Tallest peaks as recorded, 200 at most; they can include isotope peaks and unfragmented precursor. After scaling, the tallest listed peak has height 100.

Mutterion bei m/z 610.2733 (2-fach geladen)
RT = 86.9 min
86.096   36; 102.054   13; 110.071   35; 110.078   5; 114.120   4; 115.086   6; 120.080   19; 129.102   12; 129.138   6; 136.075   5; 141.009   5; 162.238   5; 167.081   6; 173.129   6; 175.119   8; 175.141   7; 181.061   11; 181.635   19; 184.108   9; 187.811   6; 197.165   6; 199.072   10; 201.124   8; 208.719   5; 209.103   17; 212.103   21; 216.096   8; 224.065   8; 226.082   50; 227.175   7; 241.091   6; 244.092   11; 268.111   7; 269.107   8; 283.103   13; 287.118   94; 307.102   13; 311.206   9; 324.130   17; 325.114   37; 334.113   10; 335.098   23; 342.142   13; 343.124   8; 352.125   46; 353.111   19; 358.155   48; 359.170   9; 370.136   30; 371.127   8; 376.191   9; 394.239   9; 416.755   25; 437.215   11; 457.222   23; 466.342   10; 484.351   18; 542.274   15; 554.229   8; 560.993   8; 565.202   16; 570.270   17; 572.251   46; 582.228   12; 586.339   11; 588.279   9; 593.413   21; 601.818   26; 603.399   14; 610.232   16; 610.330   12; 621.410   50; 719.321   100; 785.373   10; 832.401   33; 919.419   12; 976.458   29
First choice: ENGSLFDVAHM (high)
Chemical formula: C52H78N14O18S
Calculated monoisotopic mass: 1218.5339 Da
Precursor error: -1.5 ppm
Observed mass: 1218.532 Da
Specificity: one end was not made by the enzyme
Residues whose order the peaks leave open: E1-N2, G3-S4, H10-M11
Fragment matches: 719.321 [y6] | 287.118 [y2] | 226.082 [b2-H2O] | 358.155 [y3] | 572.251 [y5] | 86.096 [Imm-L/I] | 110.071 [Imm-H] | 832.401 [y7] | 370.136 [b4-H2O] | 976.458 [y9] | 457.222 [y4] | 120.080 [Imm-F] | 209.103 [int. AH] | 102.054 [a1] | 283.103 [b3-H2O] | 244.092 [b2] | 216.096 [a2] | 269.107 [y2-H2O] | 201.124 [int. SL] | 173.129 [int. SL-CO]

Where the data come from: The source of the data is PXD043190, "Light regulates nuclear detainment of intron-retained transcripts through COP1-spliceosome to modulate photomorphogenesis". In terms of species, the sample is from Arabidopsis thaliana. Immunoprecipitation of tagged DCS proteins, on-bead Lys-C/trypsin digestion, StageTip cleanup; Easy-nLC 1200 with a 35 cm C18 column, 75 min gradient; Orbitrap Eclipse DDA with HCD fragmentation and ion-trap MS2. Sample conditions: genotype: DCS2 overexpression (YFP tag); treatment: immunoprecipitation bait DCS2 (YFP tag). Protease: trypsin. MS/MS fragmentation: HCD.